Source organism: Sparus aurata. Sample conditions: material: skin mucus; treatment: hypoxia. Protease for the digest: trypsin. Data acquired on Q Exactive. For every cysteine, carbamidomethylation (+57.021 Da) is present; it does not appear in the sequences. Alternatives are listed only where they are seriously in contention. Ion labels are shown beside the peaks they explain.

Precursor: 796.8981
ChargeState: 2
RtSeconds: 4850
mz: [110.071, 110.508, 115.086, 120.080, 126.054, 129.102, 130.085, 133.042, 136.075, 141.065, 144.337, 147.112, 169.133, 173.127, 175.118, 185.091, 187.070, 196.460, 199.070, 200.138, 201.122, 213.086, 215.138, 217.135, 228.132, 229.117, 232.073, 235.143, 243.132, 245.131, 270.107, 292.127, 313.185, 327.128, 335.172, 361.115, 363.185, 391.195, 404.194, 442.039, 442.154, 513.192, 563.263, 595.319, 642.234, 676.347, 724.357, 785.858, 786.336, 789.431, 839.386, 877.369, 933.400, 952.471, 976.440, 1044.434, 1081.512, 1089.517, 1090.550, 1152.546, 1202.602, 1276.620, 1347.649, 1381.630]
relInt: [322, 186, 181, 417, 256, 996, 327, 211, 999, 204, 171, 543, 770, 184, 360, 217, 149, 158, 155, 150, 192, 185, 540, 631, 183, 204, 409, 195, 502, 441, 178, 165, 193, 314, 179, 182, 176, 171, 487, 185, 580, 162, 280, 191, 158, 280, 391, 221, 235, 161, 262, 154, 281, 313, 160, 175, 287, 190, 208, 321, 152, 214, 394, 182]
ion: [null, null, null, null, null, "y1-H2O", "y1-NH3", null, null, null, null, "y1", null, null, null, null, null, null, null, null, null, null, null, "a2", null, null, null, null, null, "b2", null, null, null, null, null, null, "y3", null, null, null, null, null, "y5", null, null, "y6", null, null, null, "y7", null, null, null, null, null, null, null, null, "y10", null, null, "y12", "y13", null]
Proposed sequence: IMAGESDVIIAESEK as its M+1 isotope - 0.90
Chemical formula: C67H114N16O26S
Calculated monoisotopic mass: 1590.7811 Da
Bonds covered: 8 of 14
Measured neutral mass: 1591.782 Da (M+1 peak)
Order not shown by the fragments: I1-M2, G4-E5, S6-V8, A11-E12, S13-E14
Further peaks fit a co-eluting peptide: VYQLLVNETEPCK/2 at m/z 796.90, with b3 391.195, y3 404.194, y7 877.369, y8 976.440, y9 1089.517, y10 1202.602